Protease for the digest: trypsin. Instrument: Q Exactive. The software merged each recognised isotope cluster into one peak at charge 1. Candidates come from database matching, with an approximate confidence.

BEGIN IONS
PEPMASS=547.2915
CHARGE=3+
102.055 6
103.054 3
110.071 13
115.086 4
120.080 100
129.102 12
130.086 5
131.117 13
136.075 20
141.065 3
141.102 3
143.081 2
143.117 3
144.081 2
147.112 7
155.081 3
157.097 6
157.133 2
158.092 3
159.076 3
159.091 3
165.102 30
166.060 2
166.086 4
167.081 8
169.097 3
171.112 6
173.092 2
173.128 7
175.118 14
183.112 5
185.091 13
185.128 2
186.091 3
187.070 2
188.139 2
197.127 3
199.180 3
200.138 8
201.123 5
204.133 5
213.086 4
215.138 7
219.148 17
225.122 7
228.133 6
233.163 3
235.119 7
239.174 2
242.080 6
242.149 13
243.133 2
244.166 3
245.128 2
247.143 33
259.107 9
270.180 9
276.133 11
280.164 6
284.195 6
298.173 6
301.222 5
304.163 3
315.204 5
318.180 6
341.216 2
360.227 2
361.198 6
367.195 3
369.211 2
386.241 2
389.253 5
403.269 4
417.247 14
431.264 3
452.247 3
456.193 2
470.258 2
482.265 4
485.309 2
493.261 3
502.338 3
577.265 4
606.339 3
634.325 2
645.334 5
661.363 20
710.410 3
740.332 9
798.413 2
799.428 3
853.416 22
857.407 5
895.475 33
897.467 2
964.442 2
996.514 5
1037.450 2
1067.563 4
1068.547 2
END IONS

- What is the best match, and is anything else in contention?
  FQPSIATPHPFIER (secure, 99%)

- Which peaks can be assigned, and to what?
  102.055: immonium E; 110.071: immonium H; 120.080: immonium F; 158.092: y1-NH3; 175.118: y1; 259.107: b2-NH3; 276.133: b2; 280.164: internal PSI-H2O; 298.173: internal PSI; 304.163: y2; 369.211: internal PSIA; 417.247: y3; 470.258: internal PSIAT; 661.363: y5; 798.413: y6; 895.475: y7; 996.514: y8; 1067.563: y9

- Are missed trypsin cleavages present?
  No missed cleavages.

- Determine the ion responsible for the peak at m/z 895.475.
  The identity of the m/z 895.475 peak is y7: the last 7 residues (PHPFIER), charge 1+.